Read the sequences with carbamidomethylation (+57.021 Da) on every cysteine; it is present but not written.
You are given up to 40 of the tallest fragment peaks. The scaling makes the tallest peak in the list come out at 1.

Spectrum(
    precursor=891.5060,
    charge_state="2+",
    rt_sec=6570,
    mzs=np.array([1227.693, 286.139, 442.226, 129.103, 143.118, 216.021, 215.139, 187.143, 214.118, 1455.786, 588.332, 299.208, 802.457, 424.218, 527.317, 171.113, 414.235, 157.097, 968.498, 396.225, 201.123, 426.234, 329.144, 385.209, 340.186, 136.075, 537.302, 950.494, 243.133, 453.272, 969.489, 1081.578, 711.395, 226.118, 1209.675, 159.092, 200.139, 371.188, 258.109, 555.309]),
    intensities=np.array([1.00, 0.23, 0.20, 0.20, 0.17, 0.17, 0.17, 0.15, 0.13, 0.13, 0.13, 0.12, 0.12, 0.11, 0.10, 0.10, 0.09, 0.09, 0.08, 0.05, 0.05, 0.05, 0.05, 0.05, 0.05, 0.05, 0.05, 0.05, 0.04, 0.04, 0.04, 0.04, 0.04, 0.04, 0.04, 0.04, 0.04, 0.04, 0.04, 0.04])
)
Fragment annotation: {"y(5)": 588.332, "y(7) +TI": 802.457, "y(11)": 1227.693, "y(13) +DI": 1455.786, "b(2) +GV": 157.097, "b(3) +G": 214.118, "b(5) +ID": 442.226, "b(6) +I": 555.309, "b(11)": 1081.578, "y(11)-H2O": 1209.675, "b(5)-H2O": 424.218, "b(6)-H2O": 537.302, "a(2)": 129.103, "a(5)": 414.235, "a(6)": 527.317, "int. GI-CO": 143.118, "int. GI": 171.113, "int. TI-CO": 187.143, "int. TV": 201.123, "int. TI": 215.139, "int. EI": 243.133, "int. GID": 286.139, "int. AQE": 329.144, "int. QEI": 371.188, "int. PTVQ": 426.234}
Leading candidate: GVGIDIPTVQTIAQEIK, 99%
Elemental formula: C79H136N20O26; Theoretical neutral mass: 1780.9935 Da; Precursor mass error: +2.2 ppm; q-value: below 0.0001; Protein match: Uridylate kinase (pyrH, Q8DSY1); Residues: 23-39; Taxon: Streptococcus mutans; Neutral mass: 1780.997 Da; Residues the ladder does not order: G1-V2, P7-Q10, A13-K17

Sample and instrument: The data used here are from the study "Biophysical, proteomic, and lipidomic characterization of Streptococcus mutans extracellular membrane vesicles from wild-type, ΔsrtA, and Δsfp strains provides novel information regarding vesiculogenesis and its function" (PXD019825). Taxonomy: Streptococcus mutans serotype C. Sample details: material: cytoplasmic membrane; medium: Terleckyj defined medium; genotype: srtA deletion. The proteins were cleaved with trypsin. Mass spectrometer used: Q Exactive HF.